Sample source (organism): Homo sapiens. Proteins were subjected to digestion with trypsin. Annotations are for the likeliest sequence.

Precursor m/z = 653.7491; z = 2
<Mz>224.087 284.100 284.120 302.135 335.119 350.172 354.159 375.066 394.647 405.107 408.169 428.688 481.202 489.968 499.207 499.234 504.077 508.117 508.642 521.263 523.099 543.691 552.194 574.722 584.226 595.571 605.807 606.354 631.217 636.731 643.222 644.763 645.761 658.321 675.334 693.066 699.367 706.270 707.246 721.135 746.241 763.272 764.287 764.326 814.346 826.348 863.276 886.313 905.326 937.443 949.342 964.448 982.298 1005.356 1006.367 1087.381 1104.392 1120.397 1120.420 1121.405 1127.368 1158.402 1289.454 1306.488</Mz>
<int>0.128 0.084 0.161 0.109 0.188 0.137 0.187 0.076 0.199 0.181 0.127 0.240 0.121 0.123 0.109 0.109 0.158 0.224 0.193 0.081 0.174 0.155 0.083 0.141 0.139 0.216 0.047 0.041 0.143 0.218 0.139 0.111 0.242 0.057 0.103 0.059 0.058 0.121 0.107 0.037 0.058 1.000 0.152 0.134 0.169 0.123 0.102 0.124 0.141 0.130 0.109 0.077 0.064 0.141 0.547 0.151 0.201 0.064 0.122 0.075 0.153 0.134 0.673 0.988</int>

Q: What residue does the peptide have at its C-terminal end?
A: Lysine (K).

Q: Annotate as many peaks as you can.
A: y6 at 763.272, y7 +W at 949.342, y8 +G at 1006.367, y9 +N at 1120.420, y6-17 at 746.241, y9-17^2 at 552.194, b2-17 at 284.100, b5-17 at 584.226, precursor at 1306.488

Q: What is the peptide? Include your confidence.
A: WNGWGY[+79.9663]NDSK [0.85]; or other [0.15]